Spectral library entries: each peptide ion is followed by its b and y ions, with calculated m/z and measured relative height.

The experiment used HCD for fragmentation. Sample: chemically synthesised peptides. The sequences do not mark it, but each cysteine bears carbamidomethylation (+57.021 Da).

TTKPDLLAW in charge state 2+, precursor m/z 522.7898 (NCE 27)
203.103 | 5 b2
205.097 | 100 y1
276.134 | 61 y2
328.684 | 1 b6 2+
331.198 | 2 b3
385.226 | 5 b7 2+
389.218 | 1 y3
420.745 | 2 b8 2+
543.277 | 2 b5
656.361 | 24 b6
714.382 | 2 y6
769.445 | 47 b7
840.483 | 74 b8
842.477 | 11 y7
943.525 | 2 y8

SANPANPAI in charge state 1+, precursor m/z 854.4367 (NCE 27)
159.076 | 2 b2
203.139 | 3 y2
273.119 | 15 b3
300.192 | 37 y3
370.172 | 15 b4
414.235 | 35 y4
441.209 | 45 b5
555.252 | 100 b6
582.325 | 74 y6
652.305 | 9 b7
696.367 | 10 y7
723.342 | 13 b8

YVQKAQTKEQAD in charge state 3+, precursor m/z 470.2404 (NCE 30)
134.045 | 51 y1
205.082 | 26 y2
263.139 | 46 b2
333.140 | 6 y3
391.198 | 9 b3
462.183 | 4 y4
509.762 | 51 y9 2+
573.791 | 83 y10 2+
590.278 | 15 y5
602.820 | 6 b10 2+
623.325 | 100 y11 2+
638.338 | 5 b11 2+
691.326 | 34 y6
718.388 | 3 b6
819.384 | 16 y7
890.421 | 44 y8
1018.516 | 19 y9

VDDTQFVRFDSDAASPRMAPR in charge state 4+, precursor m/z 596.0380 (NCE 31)
175.119 | 3 y1
215.103 | 17 b2
272.172 | 1 y2
330.130 | 5 b3
343.209 | 1 y3
364.205 | 1 y6 2+
407.721 | 1 y7 2+
431.177 | 2 b4
443.240 | 1 y8 2+
474.249 | 1 y4
478.758 | 36 y9 2+
481.241 | 1 b8 2+
526.260 | 7 y14 3+
536.272 | 1 y10 2+
559.283 | 8 y15 3+
579.788 | 11 y11 2+
608.305 | 21 y16 3+
637.301 | 2 y12 2+
650.992 | 18 y17 3+
655.804 | 1 b11 2+
684.674 | 34 y18 3+
706.304 | 1 b6
710.836 | 4 y13 2+
723.016 | 75 y19 3+
727.403 | 1 y6
761.359 | 100 y20 3+

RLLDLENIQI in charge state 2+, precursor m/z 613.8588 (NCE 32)
132.102 | 5 y1
260.160 | 12 y2
370.719 | 4 b6 2+
383.277 | 4 b3
427.740 | 5 b7 2+
484.282 | 5 b8 2+
498.303 | 20 b4
611.388 | 21 b5
740.430 | 28 b6
854.473 | 100 b7
967.557 | 34 b8
1095.616 | 11 b9

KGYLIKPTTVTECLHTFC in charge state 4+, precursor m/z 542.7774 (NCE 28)
179.048 | 100 y1
186.124 | 1 b2
326.117 | 5 y2
349.187 | 3 b3
401.576 | 2 b11 3+
419.173 | 4 y6 2+
462.271 | 7 b4
483.694 | 2 y7 2+
501.803 | 11 b9 2+
551.337 | 13 b10 2+
564.224 | 10 y4
575.355 | 34 b5
581.315 | 19 b15 3+
601.861 | 5 b11 2+
614.998 | 34 b16 3+
664.020 | 11 b17 3+
666.382 | 7 b12 2+
677.308 | 10 y5
703.450 | 6 b6
746.397 | 4 b13 2+
802.939 | 3 b14 2+
837.338 | 18 y6
966.381 | 8 y7
1067.428 | 4 y8

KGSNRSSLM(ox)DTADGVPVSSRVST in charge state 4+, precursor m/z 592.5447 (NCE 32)
120.066 | 2 y1
186.124 | 1 b2
207.098 | 2 y2
273.156 | 1 b3
318.669 | 1 y6 2+
364.842 | 1 b10 3+
368.203 | 1 y7 2+
398.524 | 2 b11 3+
415.728 | 1 b8 2+
416.730 | 100 y8 2+
422.203 | 1 b12 3+
460.546 | 1 b13 3+
462.267 | 1 y4
479.553 | 1 b14 3+
489.245 | 3 b9 2+
543.300 | 1 b5
546.759 | 6 b10 2+
549.299 | 6 y5
597.283 | 8 b11 2+
632.801 | 10 b12 2+
636.331 | 65 y6
638.331 | 3 y13 2+
688.004 | 1 b20 3+
690.315 | 13 b13 2+
718.825 | 70 b14 2+
721.027 | 1 b21 3+
735.400 | 20 y7
768.360 | 34 b15 2+
769.362 | 11 y15 2+
830.448 | 1 b8
832.452 | 47 y8
977.483 | 1 b9
1092.510 | 1 b10

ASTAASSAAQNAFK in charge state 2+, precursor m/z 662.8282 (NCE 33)
147.113 | 15 y1
159.076 | 18 b2
260.124 | 25 b3
294.181 | 24 y2
331.161 | 36 b4
365.218 | 17 y3
375.201 | 2 y7 2+
402.198 | 12 b5
418.717 | 1 y8 2+
462.233 | 9 y9 2+
479.261 | 34 y4
489.230 | 4 b6
533.270 | 1 y11 2+
576.262 | 1 b7
607.320 | 20 y5
647.299 | 1 b8
678.357 | 43 y6
749.394 | 35 y7
836.426 | 51 y8
846.395 | 1 b10
923.458 | 100 y9
960.438 | 1 b11
994.495 | 69 y10
1031.475 | 1 b12
1065.532 | 25 y11
1166.580 | 5 y12

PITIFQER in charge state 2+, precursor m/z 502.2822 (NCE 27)
175.119 | 4 y1
211.144 | 48 b2
290.148 | 1 y4 2+
304.162 | 2 y2
312.192 | 21 b3
346.690 | 1 y5 2+
397.214 | 1 y6 2+
425.276 | 3 b4
432.220 | 6 y3
453.756 | 1 y7 2+
572.344 | 1 b5
579.289 | 26 y4
692.373 | 17 y5
700.403 | 1 b6
793.420 | 100 y6
829.445 | 1 b7
906.504 | 13 y7

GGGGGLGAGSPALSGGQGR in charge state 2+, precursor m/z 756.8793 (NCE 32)
115.050 | 1 b2
172.072 | 3 b3
175.119 | 5 y1
229.093 | 5 b4
232.140 | 4 y2
286.115 | 18 b5
360.199 | 2 y3
399.199 | 10 b6
417.220 | 3 y4
421.728 | 8 y9 2+
456.220 | 3 b7
474.242 | 12 y5
527.257 | 5 b8
561.274 | 31 y6
671.311 | 3 b10
674.358 | 13 y7
745.395 | 5 y8
839.401 | 3 b12
842.448 | 100 y9
929.480 | 26 y10
986.501 | 73 y11
1039.517 | 4 b14
1057.538 | 23 y12
1096.538 | 4 b15
1114.560 | 77 y13
1227.644 | 4 y14
1284.666 | 2 y15